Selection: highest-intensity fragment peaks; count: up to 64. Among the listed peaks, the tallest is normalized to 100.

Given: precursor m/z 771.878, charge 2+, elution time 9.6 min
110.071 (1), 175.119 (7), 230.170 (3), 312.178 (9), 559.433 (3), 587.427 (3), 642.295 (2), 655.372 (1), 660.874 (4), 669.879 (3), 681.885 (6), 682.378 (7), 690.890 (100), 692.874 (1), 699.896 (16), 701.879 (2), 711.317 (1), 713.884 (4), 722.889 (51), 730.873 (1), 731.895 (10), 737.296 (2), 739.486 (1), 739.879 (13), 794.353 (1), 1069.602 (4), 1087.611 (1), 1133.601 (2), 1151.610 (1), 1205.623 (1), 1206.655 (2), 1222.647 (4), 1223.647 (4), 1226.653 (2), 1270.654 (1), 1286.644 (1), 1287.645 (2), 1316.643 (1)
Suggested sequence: (+229.16)-K(+229.16)M(+15.99)S(+79.97)NSEHR
ID confidence: 0.95
Elemental formula: C54[13C]8H106N17[15N]2O22PS | Theoretical neutral mass: 1541.7427 Da | Bonds covered: 4 of 7 | Organism: Mus musculus
Peak assignments: 175.119 (y1), 312.178 (y2), 642.295 (y5), 587.427 (b1), 711.317 (y6-H3PO4), 1133.601 (b6-H3PO4), 1270.654 (b7-H3PO4), 559.433 (a1), 722.889 (prec-H3PO4++), 739.879 (prec-CH4SO++), 110.071 (H immonium), 230.170 (tag ion)

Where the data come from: Taxon: Mus musculus. Tissue proteins extracted, trypsin digested, TMT 10-plex labeled and pooled; acetyl-lysine immunoaffinity enrichment, then TiO2 phosphopeptide enrichment of flow-through; 2D nanoLC-MS/MS on Dionex UltiMate 3000 with Orbitrap Fusion Lumos, MS2 quantification. Recorded for this sample: strain: C57BL/6J; material: quadriceps muscle; extract: TiO2 phosphopeptide enrichment (acetyl-lysine flow-through); sex: female; mixed groups: young, aged, aged + Corylin, pooled reference. Protein digestion was performed with trypsin. The instrument in this experiment was Orbitrap Fusion Lumos.